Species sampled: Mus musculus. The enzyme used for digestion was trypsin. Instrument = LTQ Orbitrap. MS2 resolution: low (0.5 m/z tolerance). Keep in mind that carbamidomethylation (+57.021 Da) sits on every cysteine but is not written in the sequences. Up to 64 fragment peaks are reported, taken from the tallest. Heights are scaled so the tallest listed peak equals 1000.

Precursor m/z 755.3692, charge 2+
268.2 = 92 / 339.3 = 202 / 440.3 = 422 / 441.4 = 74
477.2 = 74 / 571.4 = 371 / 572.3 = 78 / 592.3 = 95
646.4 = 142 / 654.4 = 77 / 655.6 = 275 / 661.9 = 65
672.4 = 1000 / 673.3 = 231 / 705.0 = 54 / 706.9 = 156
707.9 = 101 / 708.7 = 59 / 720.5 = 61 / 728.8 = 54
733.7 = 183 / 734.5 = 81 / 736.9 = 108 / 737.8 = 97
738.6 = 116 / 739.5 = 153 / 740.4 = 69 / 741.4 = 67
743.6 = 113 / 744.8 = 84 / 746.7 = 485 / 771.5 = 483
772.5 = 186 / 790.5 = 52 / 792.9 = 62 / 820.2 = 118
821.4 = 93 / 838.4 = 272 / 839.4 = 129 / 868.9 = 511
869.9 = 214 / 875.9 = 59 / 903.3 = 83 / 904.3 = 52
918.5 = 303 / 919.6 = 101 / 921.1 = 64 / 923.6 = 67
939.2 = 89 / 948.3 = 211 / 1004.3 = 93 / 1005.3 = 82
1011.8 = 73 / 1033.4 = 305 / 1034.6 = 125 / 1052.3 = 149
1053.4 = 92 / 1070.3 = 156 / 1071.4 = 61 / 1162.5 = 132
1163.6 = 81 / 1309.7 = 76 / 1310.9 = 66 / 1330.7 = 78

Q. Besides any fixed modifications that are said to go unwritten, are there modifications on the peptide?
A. Yes, the peptide bears a heavy SILAC label on R13.

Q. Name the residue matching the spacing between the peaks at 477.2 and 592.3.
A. The difference is 115.1, which corresponds to aspartate (D), residue mass 115.0.

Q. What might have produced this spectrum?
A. LSFEDFVTMTASR[Label:13C(6)]
Chance of being right: 0.99
Runners-up: -

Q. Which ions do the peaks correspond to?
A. {"268.2": "y2", "339.3": "y3", "440.3": "y4", "441.4": "y4 isotope", "477.2": "b4", "571.4": "y5", "572.3": "y5 isotope", "592.3": "b5", "646.4": "y11-H2O(2+)", "654.4": "y6-H2O", "655.6": "y11(2+)", "672.4": "y6", "673.3": "y6 isotope", "739.5": "b6", "740.4": "b6 isotope", "746.7": "precursor-H2O(2+)", "771.5": "y7", "772.5": "y7 isotope", "838.4": "b7", "839.4": "b7 isotope", "918.5": "y8", "919.6": "y8 isotope", "1033.4": "y9", "1034.6": "y9 isotope", "1162.5": "y10", "1163.6": "y10 isotope", "1309.7": "y11", "1310.9": "y11 isotope"}

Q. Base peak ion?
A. Ion: y6. m/z: 672.4. Corresponds to the last 6 residues (TMTASR), charge 1+.